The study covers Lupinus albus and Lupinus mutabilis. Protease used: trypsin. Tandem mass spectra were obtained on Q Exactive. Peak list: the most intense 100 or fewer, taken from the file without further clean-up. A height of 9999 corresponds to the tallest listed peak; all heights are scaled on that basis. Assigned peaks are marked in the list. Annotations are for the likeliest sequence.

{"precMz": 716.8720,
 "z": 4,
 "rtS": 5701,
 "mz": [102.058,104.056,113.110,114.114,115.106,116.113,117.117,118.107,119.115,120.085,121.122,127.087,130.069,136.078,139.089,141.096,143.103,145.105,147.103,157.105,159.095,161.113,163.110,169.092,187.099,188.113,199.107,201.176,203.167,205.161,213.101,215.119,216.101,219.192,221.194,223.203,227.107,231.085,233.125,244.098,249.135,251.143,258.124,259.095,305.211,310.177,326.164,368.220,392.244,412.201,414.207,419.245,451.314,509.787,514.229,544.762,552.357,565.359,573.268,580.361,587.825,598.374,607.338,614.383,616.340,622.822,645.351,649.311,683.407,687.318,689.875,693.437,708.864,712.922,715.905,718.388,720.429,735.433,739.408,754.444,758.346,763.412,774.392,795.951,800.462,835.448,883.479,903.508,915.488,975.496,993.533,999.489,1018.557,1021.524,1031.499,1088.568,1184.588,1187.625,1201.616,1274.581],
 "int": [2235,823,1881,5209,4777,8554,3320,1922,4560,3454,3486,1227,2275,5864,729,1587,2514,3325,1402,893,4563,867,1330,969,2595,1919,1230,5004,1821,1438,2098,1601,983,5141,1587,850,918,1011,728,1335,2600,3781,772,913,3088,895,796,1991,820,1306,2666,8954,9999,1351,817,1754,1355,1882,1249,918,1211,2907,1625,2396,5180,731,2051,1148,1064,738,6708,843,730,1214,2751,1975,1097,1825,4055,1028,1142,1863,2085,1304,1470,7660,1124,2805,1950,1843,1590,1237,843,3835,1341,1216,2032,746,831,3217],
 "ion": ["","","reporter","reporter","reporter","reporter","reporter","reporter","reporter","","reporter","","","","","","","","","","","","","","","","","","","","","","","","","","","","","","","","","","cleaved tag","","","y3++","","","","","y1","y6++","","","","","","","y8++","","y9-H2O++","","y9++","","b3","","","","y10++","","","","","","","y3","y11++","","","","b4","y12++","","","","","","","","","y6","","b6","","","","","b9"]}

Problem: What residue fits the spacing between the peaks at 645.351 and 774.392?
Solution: The match is glutamate (E): gap 129.041, residue mass 129.043.

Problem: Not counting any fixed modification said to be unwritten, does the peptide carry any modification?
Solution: Yes, report an iTRAQ 8-plex tag on the N-terminus and an iTRAQ 8-plex tag on K21.

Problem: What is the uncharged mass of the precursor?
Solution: A neutral mass of 2863.459 Da follows from (m/z − 1.00728) × 4.

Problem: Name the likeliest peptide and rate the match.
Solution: (+304.21)-NPEEEQGGEIVFGGVDPAHFK(+304.21) - 99%

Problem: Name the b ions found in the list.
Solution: b3, b4, b6 and b9.

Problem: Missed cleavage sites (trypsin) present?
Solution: No site was missed.

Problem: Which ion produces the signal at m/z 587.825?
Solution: That peak, m/z 587.825, is y8++: the last 8 residues (GVDPAHFK), charge 2+.

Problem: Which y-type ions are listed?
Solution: y1, y3, y6, y8, y9, y10, y11 and y12.